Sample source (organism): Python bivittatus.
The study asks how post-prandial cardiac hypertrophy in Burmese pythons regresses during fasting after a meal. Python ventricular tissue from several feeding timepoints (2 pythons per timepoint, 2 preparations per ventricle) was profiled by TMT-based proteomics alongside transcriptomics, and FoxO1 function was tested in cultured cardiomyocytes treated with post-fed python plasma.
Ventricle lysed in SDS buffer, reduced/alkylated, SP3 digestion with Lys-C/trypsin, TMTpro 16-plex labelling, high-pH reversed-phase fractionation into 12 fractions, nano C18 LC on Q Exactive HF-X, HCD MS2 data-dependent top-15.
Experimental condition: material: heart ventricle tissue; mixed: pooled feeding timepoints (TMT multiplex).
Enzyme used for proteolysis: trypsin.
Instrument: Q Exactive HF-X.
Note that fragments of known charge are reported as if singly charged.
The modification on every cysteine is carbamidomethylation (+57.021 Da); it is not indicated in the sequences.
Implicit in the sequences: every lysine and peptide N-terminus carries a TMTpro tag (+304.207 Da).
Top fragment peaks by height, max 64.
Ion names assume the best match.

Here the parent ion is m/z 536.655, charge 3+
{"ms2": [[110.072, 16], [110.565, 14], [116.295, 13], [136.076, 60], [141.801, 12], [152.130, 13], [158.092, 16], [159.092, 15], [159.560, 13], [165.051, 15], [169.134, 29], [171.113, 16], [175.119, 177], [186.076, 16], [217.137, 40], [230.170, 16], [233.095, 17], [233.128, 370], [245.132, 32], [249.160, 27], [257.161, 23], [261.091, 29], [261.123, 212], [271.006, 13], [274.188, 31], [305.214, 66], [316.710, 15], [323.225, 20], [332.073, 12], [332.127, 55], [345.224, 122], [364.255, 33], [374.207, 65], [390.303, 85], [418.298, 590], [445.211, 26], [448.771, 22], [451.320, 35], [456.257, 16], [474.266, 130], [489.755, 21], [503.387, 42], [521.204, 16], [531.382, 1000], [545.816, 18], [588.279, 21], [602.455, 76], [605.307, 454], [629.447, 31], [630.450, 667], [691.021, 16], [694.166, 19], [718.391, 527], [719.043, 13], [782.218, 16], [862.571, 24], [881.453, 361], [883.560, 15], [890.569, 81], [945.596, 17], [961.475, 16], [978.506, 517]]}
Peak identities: imm(Y) at 136.076, y1-NH3 at 158.092, internal-AV at 171.113, y1 at 175.119, internal-LM-CO at 217.137, internal-ME-CO at 233.095, internal-PY-CO at 233.128, internal-LM at 245.132, y2-NH3 at 257.161, internal-ME at 261.091, internal-PY at 261.123, y2 at 274.188, intact tag at 305.214, internal-MEA at 332.127, y3 at 345.224, internal-PYL at 374.207, a1 at 390.303, b1 at 418.298, internal-LMEA at 445.211, y4-H2O at 456.257, y4 at 474.266, y8^2+ at 489.755, a2 at 503.387, b2 at 531.382, y5-NH3 at 588.279, a3 at 602.455, y5 at 605.307, b3 at 630.450, y6 at 718.391, a5 at 862.571, y7 at 881.453, b5 at 890.569, y8-NH3 at 961.475, y8 at 978.506
Possible peptides:
  LLVPYLMEAVR	99%
Formula: C69[13C]7H127N15[15N]2O18S
Cleavages seen: 10 of 10
From protein: Hydroxyacyl-coenzyme A dehydrogenase, mitochondrial (HADH, A0A9F2PLC0)
Organism: Python bivittatus
Stretches of unproven order: none